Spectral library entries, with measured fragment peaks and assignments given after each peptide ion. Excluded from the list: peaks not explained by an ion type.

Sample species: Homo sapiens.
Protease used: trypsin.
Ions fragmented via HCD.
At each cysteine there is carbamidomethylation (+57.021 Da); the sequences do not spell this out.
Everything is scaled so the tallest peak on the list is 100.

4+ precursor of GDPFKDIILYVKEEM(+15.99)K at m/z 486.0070
120.081	30 immonium F
129.102	100 y1-18
130.086	9 y1-17
136.076	75 immonium Y
145.061	41 a2
147.113	9 y1
173.056	69 b2
230.150	31 y2-64
294.149	47 y2
340.665	7 y5^2
357.213	11 int KDI
373.224	20 int PFK
387.188	7 int KEE
439.732	11 y7-64^2
470.295	8 int KDII
471.732	40 y7^2
496.275	25 y8-64^2
528.275	31 y8^2
534.224	19 y4-18
552.234	40 y4
584.818	9 y9^2
601.338	41 int PFKDI
616.326	54 y5-64
680.330	68 y5
714.421	25 int PFKDII
715.402	52 y6-64
773.387	21 b7
779.397	43 y6
942.469	29 y7
991.552	9 y8-64
Estimated probability: 0.99